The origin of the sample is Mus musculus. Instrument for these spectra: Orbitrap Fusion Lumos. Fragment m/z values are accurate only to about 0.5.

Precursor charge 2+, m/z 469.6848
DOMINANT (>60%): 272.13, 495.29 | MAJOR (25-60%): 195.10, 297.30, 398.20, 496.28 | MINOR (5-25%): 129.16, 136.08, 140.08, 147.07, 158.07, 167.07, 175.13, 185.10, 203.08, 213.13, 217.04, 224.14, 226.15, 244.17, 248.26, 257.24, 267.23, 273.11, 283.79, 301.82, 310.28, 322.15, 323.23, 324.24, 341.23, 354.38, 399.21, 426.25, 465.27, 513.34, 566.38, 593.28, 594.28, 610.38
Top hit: ETDPGS(+79.97)PR - 99%
Modifications: phosphorylation on S6
Elemental formula: C34H56N11O18P
Explained intensity: 50%
Residues the ladder does not order: E1-D3, P4-S6
Fragment matches: 158.07 is y1-NH3, 175.13 is y1, 203.08 is a2, 213.13 is b2-H2O, 272.13 is y2, 297.30 is y5^2, 341.23 is y3-H3PO4, 398.20 is y4-H3PO4, 399.21 is y4-H3PO4 isotope, 495.29 is y5-H3PO4, 593.28 is y5, 594.28 is y5 isotope, 610.38 is y6-H3PO4